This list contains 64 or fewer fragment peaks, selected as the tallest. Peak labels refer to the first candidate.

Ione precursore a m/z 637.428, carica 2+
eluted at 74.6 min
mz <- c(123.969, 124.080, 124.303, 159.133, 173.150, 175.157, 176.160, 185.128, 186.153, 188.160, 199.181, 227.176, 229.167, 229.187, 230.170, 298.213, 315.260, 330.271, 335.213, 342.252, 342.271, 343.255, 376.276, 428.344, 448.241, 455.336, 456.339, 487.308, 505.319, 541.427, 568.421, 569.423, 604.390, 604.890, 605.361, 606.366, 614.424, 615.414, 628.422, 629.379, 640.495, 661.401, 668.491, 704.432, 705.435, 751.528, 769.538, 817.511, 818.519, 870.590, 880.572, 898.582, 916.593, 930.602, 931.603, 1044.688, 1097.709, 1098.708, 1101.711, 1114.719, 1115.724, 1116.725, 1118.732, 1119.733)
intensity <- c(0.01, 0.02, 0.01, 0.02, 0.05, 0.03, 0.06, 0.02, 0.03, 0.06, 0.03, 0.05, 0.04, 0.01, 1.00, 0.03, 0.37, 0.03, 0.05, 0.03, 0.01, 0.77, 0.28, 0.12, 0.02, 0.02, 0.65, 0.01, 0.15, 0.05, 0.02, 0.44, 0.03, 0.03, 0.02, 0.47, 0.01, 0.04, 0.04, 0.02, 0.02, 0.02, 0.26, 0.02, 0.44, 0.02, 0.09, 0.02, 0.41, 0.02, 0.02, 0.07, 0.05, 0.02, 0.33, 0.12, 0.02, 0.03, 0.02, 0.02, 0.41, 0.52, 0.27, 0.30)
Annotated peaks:
y1 +K(+229.16)	376.276
y2 +E	505.319
y3 +T	606.366
y4 +V	705.435
y5 +I	818.519
y6 +I	931.603
b1 +(+229.16)-L	343.255
b2 +I	456.339
b3 +I	569.423
b4 +V	668.491
b5 +T	769.538
b6 +E	898.582
y2-H2O	487.308
b5-H2O	751.528
b6-H2O	880.572
a1	315.260
a2	428.344
a3	541.427
a4	640.495
a6	870.590
parent-H2O(2+)	628.422
II-CO internal	199.181
II internal	227.176
cleaved tag	230.170
Suggested sequence: (+229.16)-LIIVTEK(+229.16), secure
Monoisotopic mass: 1272.8423 Da; Share of listed intensity explained: 70%; Cleavages seen: 6 of 6; Protein match: Nitrogen regulatory protein P-II (Synpcc7942_1476, Q31N63); Location: 8-14; Organism: Synechococcus elongatus

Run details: The specimen is from Synechococcus elongatus PCC 7942 = FACHB-805. Sample conditions: strain: PCC 7942; time: dusk; extract: soluble supernatant fraction. The digesting enzyme was trypsin. Instrument: Orbitrap Fusion Lumos; fragmentation: HCD.